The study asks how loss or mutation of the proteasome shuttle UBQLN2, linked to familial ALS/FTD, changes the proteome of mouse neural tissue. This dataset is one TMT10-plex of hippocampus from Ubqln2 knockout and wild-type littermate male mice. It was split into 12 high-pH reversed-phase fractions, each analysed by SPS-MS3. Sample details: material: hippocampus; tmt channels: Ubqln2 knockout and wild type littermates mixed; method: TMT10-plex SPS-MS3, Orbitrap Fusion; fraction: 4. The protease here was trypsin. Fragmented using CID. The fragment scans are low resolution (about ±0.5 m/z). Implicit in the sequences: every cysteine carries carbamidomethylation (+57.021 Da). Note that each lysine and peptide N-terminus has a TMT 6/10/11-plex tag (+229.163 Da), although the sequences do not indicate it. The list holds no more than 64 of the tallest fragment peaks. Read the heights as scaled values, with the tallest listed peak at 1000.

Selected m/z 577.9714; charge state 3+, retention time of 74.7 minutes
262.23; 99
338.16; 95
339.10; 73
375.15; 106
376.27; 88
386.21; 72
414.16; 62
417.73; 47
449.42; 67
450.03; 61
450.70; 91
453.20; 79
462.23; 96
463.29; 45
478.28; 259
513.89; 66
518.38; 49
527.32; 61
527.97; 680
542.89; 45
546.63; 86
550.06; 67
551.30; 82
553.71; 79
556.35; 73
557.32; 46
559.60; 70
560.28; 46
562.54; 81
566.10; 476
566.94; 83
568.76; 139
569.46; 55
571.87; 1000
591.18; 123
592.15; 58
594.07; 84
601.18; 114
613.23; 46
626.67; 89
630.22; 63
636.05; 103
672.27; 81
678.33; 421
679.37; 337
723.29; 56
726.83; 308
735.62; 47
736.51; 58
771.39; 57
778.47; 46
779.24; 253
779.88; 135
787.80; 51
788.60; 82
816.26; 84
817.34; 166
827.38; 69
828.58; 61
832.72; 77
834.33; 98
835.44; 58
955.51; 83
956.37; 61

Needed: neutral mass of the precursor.
That works out to 1730.892 Da: (m/z − 1.00728) × 3.

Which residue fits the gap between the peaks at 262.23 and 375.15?
The interval measures 112.92 and matches leucine or isoleucine (L/I), residue mass 113.08.

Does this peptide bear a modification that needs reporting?
No, none to report.

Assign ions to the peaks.
  262.23 y2 +SR
  375.15 y3 +I
  462.23 y4 +S
  591.18 y5 +E
  678.33 y6 +S
  834.33 y8 +GV
  417.73 y8²⁺
  453.20 y9²⁺ +A
  566.10 y11²⁺ +PE
  601.18 b3 +ELE
  827.38 b5 +PE
  955.51 b7 +AG
  478.28 b7²⁺
  527.97 b8²⁺ +V
  636.05 b10²⁺ +SE
  779.24 b13²⁺ +SIS
  817.34 y8-NH3
  726.83 b12-H2O²⁺
  592.15 y5 isotope
  835.44 y8 isotope
  956.37 b7 isotope

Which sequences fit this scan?
ELEPEAGVSESISR
Match probability: 0.99
Not ruled out: none

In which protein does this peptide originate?
SAM and SH3 domain-containing protein 1 (Sash1, P59808, Mus musculus), residues 23 to 36.

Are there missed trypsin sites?
None.

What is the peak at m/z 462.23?
The ion y4 accounts for m/z 462.23: the last 4 residues (SISR), charge 1+.

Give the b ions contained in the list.
b3, b5, b7, b8, b10 and b13.